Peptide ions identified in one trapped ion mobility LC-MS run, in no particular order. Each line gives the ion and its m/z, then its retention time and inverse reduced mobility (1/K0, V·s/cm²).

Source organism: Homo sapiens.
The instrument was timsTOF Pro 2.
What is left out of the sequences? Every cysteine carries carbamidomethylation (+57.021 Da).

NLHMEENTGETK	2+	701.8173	15.3	0.957
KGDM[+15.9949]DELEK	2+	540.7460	9.6	0.864
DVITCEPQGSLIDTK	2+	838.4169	63.1	1.074
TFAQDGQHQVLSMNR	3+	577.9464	41.3	0.886
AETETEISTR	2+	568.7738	18.4	0.868
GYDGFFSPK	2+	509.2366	57.7	0.830
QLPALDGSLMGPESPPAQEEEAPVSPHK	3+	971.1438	76.9	1.022
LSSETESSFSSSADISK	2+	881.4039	42.4	1.066
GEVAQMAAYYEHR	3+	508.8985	46.5	0.784
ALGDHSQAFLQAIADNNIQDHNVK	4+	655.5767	72.2	0.933
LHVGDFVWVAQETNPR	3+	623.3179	79.3	0.849
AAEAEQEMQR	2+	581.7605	13.4	0.860
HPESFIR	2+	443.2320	20.5	0.783
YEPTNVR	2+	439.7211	16.1	0.796
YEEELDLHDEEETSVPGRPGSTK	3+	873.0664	48.1	1.068
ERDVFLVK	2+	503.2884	39.7	0.835
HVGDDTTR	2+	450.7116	7.2	0.790
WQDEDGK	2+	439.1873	10.8	0.760
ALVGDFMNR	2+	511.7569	60.7	0.839
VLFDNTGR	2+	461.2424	37.9	0.793
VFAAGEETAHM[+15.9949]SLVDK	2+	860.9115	40.4	1.128
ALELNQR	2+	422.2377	24.4	0.777
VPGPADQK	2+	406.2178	13.0	0.743
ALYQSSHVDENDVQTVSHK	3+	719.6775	31.0	0.947
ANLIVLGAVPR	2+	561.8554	77.6	0.926
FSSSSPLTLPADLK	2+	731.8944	79.1	0.997
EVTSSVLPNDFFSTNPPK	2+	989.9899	86.1	1.148
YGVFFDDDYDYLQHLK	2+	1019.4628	91.4	1.173
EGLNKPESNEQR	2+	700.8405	10.3	0.956
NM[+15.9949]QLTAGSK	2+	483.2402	10.9	0.794
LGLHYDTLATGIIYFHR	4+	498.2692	85.1	0.817
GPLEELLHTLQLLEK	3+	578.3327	105.4	0.817
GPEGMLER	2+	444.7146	30.0	0.767
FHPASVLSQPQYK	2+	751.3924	45.7	0.997
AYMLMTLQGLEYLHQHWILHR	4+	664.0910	102.0	0.844
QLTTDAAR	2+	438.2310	13.5	0.811
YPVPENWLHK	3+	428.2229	60.1	0.720
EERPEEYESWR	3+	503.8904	33.8	0.810
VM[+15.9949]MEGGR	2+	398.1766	10.8	0.715
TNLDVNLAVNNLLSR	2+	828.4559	92.7	1.057
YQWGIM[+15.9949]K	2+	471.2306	43.3	0.805
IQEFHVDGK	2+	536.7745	27.9	0.847
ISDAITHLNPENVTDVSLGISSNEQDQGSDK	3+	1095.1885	81.9	1.074
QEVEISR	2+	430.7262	19.3	0.794
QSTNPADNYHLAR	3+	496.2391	28.4	0.793
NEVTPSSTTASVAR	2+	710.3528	27.1	0.955
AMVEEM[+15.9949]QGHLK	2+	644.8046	17.9	0.947
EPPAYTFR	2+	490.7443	39.2	0.813
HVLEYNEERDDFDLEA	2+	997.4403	63.2	1.132
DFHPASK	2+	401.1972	10.4	0.745
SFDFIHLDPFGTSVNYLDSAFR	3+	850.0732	104.7	0.958
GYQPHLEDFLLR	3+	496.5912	78.7	0.772
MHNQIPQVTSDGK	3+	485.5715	27.1	0.734
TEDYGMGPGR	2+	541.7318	23.5	0.846
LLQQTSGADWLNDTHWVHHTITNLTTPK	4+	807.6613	81.5	1.029
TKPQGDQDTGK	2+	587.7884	2.3	0.855
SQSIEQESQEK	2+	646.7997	12.2	0.911
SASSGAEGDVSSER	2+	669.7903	12.0	0.917
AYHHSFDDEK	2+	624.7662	9.6	0.914
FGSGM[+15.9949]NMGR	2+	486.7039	17.4	0.788
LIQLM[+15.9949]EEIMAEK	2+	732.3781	74.3	0.991